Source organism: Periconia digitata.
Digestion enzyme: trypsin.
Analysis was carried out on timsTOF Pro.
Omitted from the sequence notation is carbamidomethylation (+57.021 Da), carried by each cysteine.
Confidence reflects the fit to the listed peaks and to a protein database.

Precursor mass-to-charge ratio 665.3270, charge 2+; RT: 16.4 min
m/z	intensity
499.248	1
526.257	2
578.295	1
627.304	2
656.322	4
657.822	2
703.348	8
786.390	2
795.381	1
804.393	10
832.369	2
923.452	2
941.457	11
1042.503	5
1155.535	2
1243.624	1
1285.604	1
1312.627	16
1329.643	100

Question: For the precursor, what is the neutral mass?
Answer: It is 1328.639 Da, since (m/z − 1.00728) × 2 gives that value.

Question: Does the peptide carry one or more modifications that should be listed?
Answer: None to report.

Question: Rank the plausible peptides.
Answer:
1) SSLTHTWINDR: very strong

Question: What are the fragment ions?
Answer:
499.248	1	n/a
526.257	2	b5
578.295	1	y9^2+
627.304	2	b6
656.322	4	p-H2O^2+
657.822	2	n/a
703.348	8	y5
786.390	2	y6-H2O
795.381	1	b7-H2O
804.393	10	y6
832.369	2	n/a
923.452	2	y7-H2O
941.457	11	y7
1042.503	5	y8
1155.535	2	b10
1243.624	1	n/a
1285.604	1	n/a
1312.627	16	n/a
1329.643	100	p

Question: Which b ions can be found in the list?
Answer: b5, b6 and b10.